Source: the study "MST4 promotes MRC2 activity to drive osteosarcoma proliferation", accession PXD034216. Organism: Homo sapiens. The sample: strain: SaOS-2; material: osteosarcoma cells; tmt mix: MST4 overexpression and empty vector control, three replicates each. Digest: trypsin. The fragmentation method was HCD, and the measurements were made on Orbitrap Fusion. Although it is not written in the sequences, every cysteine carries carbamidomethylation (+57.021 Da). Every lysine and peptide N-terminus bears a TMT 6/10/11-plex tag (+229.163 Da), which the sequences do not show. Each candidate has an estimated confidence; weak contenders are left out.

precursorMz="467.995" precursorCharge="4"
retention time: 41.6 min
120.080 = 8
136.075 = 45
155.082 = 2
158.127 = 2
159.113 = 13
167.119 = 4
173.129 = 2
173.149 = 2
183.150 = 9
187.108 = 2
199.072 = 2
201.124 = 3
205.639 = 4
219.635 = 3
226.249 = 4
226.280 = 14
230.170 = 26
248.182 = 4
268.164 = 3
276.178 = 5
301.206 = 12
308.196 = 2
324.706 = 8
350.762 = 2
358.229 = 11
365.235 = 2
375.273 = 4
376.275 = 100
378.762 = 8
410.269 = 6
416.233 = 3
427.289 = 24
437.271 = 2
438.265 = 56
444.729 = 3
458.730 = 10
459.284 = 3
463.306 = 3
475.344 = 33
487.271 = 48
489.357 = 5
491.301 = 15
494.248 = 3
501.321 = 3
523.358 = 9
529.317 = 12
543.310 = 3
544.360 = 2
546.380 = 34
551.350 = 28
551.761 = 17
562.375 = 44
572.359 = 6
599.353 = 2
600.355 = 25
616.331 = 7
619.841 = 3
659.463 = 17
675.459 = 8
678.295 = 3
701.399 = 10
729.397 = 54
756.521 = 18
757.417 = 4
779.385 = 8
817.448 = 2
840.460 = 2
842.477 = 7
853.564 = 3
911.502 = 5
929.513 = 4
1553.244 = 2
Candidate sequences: {"WAEYHADIYDK": "very high, 99%"}
Chemical formula: C82[13C]8H127N17[15N]2O24
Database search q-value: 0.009
From protein: 14 kDa phosphohistidine phosphatase (PHPT1, Q9NRX4)
Residues: 49-59
Observed mass: 1867.951 Da
Order taken from the database: W1-E3, I8-Y9
Marked peaks:
mz,ion
136.075,imm Y
230.170,cleaved tag
376.275,y1
458.730,b5^2+
491.301,y2
494.248,b6^2+
551.761,b7^2+
616.331,b3
779.385,b4